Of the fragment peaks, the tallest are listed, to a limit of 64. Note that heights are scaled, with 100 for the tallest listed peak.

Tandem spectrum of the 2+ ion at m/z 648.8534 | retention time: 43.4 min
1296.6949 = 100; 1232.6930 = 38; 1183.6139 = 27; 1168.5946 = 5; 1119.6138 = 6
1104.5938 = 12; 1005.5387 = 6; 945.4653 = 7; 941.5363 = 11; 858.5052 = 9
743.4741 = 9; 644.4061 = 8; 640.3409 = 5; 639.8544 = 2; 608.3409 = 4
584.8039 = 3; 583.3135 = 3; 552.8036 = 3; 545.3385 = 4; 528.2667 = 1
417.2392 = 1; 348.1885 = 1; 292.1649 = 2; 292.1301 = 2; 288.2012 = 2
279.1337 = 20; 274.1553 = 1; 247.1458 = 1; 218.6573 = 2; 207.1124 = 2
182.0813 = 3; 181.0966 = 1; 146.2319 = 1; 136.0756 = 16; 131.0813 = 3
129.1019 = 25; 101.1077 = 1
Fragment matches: 101.1077 a1 | 136.0756 imm(Y) | 274.1553 b2-H2O | 288.2012 y2 | 292.1649 b2 | 417.2392 y3 | 545.3385 y4 | 552.8036 y9-CH4SO²⁺ | 584.8039 y9²⁺ | 639.8544 precursor-H2O²⁺ | 640.3409 precursor-NH3²⁺ | 644.4061 y5 | 743.4741 y6 | 858.5052 y7 | 941.5363 y8-CH4SO | 1005.5387 y8 | 1104.5938 y9-CH4SO | 1168.5946 y9 | 1296.6949 precursor
Interpretation: KYM[Oxidation]DVVKERI
ID confidence: confident
Mods: oxidation on M3
Elemental formula: C57H97N15O17S
Monoisotopic mass: 1295.6908 Da
Error: +1.1 ppm
Share of listed intensity explained: 58%
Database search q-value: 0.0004
From protein: ATP-dependent RNA helicase DDX24 (DDX24, Q9GZR7)
Position in protein: 720-729

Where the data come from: Source organism: Homo sapiens. Recorded for this sample: extract: MHC class I immunoprecipitated peptides. There was no protease digestion in this experiment. MS instrument: orbitrap.